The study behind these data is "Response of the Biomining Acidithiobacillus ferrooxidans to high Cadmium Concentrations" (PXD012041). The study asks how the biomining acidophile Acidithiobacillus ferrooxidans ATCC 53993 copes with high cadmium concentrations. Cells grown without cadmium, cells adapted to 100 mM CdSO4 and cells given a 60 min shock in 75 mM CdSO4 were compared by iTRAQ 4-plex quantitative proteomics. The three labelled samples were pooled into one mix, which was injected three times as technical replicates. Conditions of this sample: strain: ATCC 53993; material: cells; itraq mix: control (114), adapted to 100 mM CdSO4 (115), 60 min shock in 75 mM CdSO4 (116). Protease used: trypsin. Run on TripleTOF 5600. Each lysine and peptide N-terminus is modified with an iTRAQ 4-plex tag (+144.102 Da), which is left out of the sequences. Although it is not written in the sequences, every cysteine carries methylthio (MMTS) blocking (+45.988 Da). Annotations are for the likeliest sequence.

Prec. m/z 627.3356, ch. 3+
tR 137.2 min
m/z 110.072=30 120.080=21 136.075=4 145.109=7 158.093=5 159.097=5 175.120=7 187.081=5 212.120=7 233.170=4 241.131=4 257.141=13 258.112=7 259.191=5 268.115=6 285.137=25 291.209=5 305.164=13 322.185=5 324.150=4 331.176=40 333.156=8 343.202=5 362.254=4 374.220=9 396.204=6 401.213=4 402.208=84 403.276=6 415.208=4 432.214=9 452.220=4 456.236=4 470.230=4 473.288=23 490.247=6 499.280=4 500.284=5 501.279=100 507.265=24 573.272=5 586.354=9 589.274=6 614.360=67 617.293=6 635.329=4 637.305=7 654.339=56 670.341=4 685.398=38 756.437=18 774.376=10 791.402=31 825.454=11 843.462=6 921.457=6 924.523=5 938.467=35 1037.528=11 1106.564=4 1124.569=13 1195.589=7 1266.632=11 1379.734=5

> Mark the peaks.
b4 (501.279); b3 (402.208); b5 (614.360); y5 (654.339); b2 (331.176); b6 (685.398); y7 (938.467); y6 (791.402); immonium H (110.072); internal FH (285.137); y4 (507.265); a4 (473.288); immonium F (120.080); b7 (756.437); y9 (1124.569); internal FH-CO (257.141); y2-NH3 (305.164); b8-H2O (825.454); y8 (1037.528); y11 (1266.632); y6-NH3 (774.376); a3 (374.220); internal FGQ (333.156); y5-NH3 (637.305); y10 (1195.589); y1 (175.120); tag ion (145.109); y6^2+ (396.204); b8 (843.462); y4-NH3 (490.247); y2 (322.185); y12 (1379.734); b9-H2O (924.523); y1-NH3 (158.093); y9-H2O (1106.564)

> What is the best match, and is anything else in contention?
ADAVLAASVFHFGQFR, 99%

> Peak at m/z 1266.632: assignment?
m/z 1266.632 is y11: the last 11 residues (AASVFHFGQFR), charge 1+.

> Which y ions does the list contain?
y1, y2, y4, y5, y6, y7, y8, y9, y10, y11 and y12.